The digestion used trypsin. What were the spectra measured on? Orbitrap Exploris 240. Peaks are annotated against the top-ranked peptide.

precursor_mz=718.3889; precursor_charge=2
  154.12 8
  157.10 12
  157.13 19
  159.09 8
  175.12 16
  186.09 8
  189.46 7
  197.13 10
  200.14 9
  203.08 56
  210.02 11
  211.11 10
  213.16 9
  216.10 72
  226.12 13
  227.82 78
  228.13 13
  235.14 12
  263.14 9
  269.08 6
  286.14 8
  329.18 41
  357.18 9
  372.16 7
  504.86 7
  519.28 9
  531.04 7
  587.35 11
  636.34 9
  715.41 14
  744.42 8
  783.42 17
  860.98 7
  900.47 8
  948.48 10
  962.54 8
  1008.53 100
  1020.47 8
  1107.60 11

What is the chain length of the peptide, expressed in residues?
13 residues in total.

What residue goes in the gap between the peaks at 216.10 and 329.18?
Subtraction gives 113.08, which matches the residue mass of leucine or isoleucine (L/I) (113.08).

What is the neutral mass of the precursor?
M = (m/z − 1.00728) × 2 = 1434.763 Da.

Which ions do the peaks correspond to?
{"175.12": "y1 +R", "636.34": "y6", "783.42": "y7 +F", "1008.53": "y9 +PQ", "1107.60": "y10 +V", "216.10": "b2 +TN", "329.18": "b3 +I"}

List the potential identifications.
TNIVPQFGVGTFR
Match probability: 99%

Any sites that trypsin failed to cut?
Missed cleavages: none.

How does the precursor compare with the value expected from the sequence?
m/z calculated: 718.3883. Resulting error: +0.9 ppm.

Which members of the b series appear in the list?
b2 and b3.

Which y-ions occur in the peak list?
y1, y6, y7, y9 and y10.